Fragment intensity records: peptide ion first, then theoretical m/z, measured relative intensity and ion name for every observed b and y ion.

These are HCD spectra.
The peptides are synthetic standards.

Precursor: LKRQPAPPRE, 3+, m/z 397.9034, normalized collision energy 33
m/z:249.637 | intensity:8 | id:y4++; m/z:263.677 | intensity:3 | id:b4++; m/z:304.162 | intensity:5 | id:y2; m/z:312.203 | intensity:3 | id:b5++; m/z:347.722 | intensity:9 | id:b6++; m/z:396.248 | intensity:4 | id:b7++; m/z:398.287 | intensity:4 | id:b3; m/z:401.214 | intensity:22 | id:y3; m/z:475.762 | intensity:10 | id:y8++; m/z:498.267 | intensity:100 | id:y4
m/z:526.346 | intensity:10 | id:b4; m/z:539.809 | intensity:26 | id:y9++; m/z:569.304 | intensity:5 | id:y5; m/z:694.436 | intensity:3 | id:b6; m/z:794.416 | intensity:1 | id:y7

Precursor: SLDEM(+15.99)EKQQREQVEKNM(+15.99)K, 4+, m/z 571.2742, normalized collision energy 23
m/z:201.123 | intensity:17 | id:b2; m/z:656.316 | intensity:8 | id:y15+++; m/z:694.658 | intensity:100 | id:y16+++; m/z:732.353 | intensity:4 | id:y17+++

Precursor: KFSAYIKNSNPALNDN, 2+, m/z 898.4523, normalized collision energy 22
m/z:133.061 | intensity:1 | id:y1; m/z:248.088 | intensity:3 | id:y2; m/z:276.171 | intensity:8 | id:b2; m/z:362.131 | intensity:25 | id:y3; m/z:363.203 | intensity:3 | id:b3; m/z:434.240 | intensity:8 | id:b4; m/z:475.215 | intensity:18 | id:y4; m/z:546.252 | intensity:2 | id:y5; m/z:597.303 | intensity:12 | id:b5; m/z:643.305 | intensity:53 | id:y6
m/z:661.349 | intensity:8 | id:b12++; m/z:710.387 | intensity:25 | id:b6; m/z:717.891 | intensity:40 | id:b13++; m/z:757.348 | intensity:7 | id:y7; m/z:774.912 | intensity:35 | id:b14++; m/z:832.426 | intensity:100 | id:b15++; m/z:834.405 | intensity:10 | id:y15++; m/z:838.482 | intensity:13 | id:b7; m/z:952.525 | intensity:4 | id:b8; m/z:958.422 | intensity:7 | id:y9
m/z:1039.557 | intensity:8 | id:b9; m/z:1086.517 | intensity:16 | id:y10; m/z:1153.600 | intensity:38 | id:b10; m/z:1199.601 | intensity:8 | id:y11; m/z:1250.653 | intensity:2 | id:b11; m/z:1321.690 | intensity:11 | id:b12; m/z:1362.665 | intensity:5 | id:y12; m/z:1433.702 | intensity:2 | id:y13; m/z:1434.774 | intensity:17 | id:b13; m/z:1520.734 | intensity:4 | id:y14
m/z:1667.802 | intensity:3 | id:y15

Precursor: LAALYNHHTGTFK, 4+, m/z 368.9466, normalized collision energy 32
m/z:147.113 | intensity:73 | id:y1; m/z:185.128 | intensity:77 | id:b2; m/z:256.166 | intensity:36 | id:b3; m/z:277.153 | intensity:17 | id:y5++; m/z:294.181 | intensity:53 | id:y2; m/z:345.682 | intensity:12 | id:y6++; m/z:395.229 | intensity:12 | id:y3; m/z:406.540 | intensity:11 | id:y10+++; m/z:414.212 | intensity:73 | id:y7++; m/z:452.250 | intensity:44 | id:y4
m/z:471.233 | intensity:50 | id:y8++; m/z:552.765 | intensity:81 | id:y9++; m/z:609.307 | intensity:39 | id:y10++; m/z:644.825 | intensity:20 | id:y11++; m/z:690.357 | intensity:100 | id:y6; m/z:827.416 | intensity:39 | id:y7; m/z:941.459 | intensity:23 | id:y8; m/z:1104.522 | intensity:12 | id:y9

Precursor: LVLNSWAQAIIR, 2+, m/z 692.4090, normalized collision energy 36
m/z:175.119 | intensity:29 | id:y1; m/z:213.160 | intensity:89 | id:b2; m/z:288.203 | intensity:15 | id:y2; m/z:326.244 | intensity:5 | id:b3; m/z:401.287 | intensity:12 | id:y3; m/z:440.287 | intensity:1 | id:b4; m/z:472.324 | intensity:23 | id:y4; m/z:527.319 | intensity:1 | id:b5; m/z:600.383 | intensity:41 | id:y5; m/z:671.420 | intensity:100 | id:y6
m/z:857.499 | intensity:65 | id:y7; m/z:944.531 | intensity:84 | id:y8; m/z:1058.574 | intensity:94 | id:y9; m/z:1171.658 | intensity:76 | id:y10; m/z:1270.727 | intensity:3 | id:y11

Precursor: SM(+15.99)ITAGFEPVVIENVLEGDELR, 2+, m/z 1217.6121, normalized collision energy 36
m/z:175.119 | intensity:22 | id:y1; m/z:235.075 | intensity:100 | id:b2; m/z:288.203 | intensity:34 | id:y2; m/z:348.159 | intensity:22 | id:b3; m/z:417.246 | intensity:54 | id:y3; m/z:449.206 | intensity:17 | id:b4; m/z:520.244 | intensity:6 | id:b5; m/z:532.273 | intensity:6 | id:y4; m/z:577.265 | intensity:5 | id:b6; m/z:589.294 | intensity:56 | id:y5
m/z:718.337 | intensity:16 | id:y6; m/z:831.421 | intensity:25 | id:y7; m/z:853.376 | intensity:4 | id:b8; m/z:930.489 | intensity:9 | id:y8; m/z:1044.532 | intensity:27 | id:y9; m/z:1173.575 | intensity:28 | id:y10; m/z:1286.659 | intensity:32 | id:y11; m/z:1385.727 | intensity:24 | id:y12; m/z:1484.796 | intensity:5 | id:y13; m/z:1581.848 | intensity:94 | id:y14
m/z:1710.891 | intensity:15 | id:y15; m/z:1857.959 | intensity:5 | id:y16; m/z:1914.981 | intensity:13 | id:y17; m/z:1986.018 | intensity:6 | id:y18

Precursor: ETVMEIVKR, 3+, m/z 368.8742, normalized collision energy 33
m/z:175.119 | intensity:64 | id:y1; m/z:201.645 | intensity:3 | id:y3++; m/z:258.187 | intensity:8 | id:y4++; m/z:303.214 | intensity:28 | id:y2; m/z:322.708 | intensity:11 | id:y5++; m/z:388.228 | intensity:41 | id:y6++; m/z:402.282 | intensity:57 | id:y3; m/z:437.763 | intensity:7 | id:y7++; m/z:488.286 | intensity:9 | id:y8++; m/z:515.366 | intensity:83 | id:y4
m/z:644.409 | intensity:100 | id:y5; m/z:775.449 | intensity:41 | id:y6

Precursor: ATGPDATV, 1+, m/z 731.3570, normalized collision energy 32
m/z:173.092 | intensity:11 | id:b2; m/z:219.134 | intensity:9 | id:y2; m/z:230.114 | intensity:16 | id:b3; m/z:290.171 | intensity:4 | id:y3; m/z:327.166 | intensity:9 | id:b4; m/z:442.193 | intensity:100 | id:b5; m/z:502.251 | intensity:66 | id:y5; m/z:513.230 | intensity:51 | id:b6; m/z:559.272 | intensity:64 | id:y6; m/z:614.278 | intensity:33 | id:b7
m/z:660.320 | intensity:10 | id:y7

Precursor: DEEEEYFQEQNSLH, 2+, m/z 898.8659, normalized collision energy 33
m/z:156.077 | intensity:86 | id:y1; m/z:245.077 | intensity:100 | id:b2; m/z:269.161 | intensity:17 | id:y2; m/z:356.193 | intensity:20 | id:y3; m/z:374.119 | intensity:57 | id:b3; m/z:470.236 | intensity:29 | id:y4; m/z:503.162 | intensity:31 | id:b4; m/z:598.294 | intensity:15 | id:y5; m/z:632.205 | intensity:18 | id:b5; m/z:727.337 | intensity:27 | id:y6
m/z:795.268 | intensity:5 | id:b6; m/z:855.396 | intensity:15 | id:y7; m/z:942.336 | intensity:1 | id:b7; m/z:1002.464 | intensity:33 | id:y8; m/z:1165.527 | intensity:20 | id:y9; m/z:1294.570 | intensity:6 | id:y10; m/z:1423.612 | intensity:2 | id:y11

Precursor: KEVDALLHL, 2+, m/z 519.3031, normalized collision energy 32
m/z:132.102 | intensity:22 | id:y1; m/z:258.145 | intensity:10 | id:b2; m/z:269.161 | intensity:100 | id:y2; m/z:357.213 | intensity:9 | id:b3; m/z:382.245 | intensity:19 | id:y3; m/z:453.756 | intensity:24 | id:b8++; m/z:472.240 | intensity:8 | id:b4; m/z:566.366 | intensity:8 | id:y5; m/z:656.361 | intensity:25 | id:b6; m/z:681.393 | intensity:14 | id:y6
m/z:769.445 | intensity:56 | id:b7; m/z:780.461 | intensity:32 | id:y7; m/z:909.504 | intensity:26 | id:y8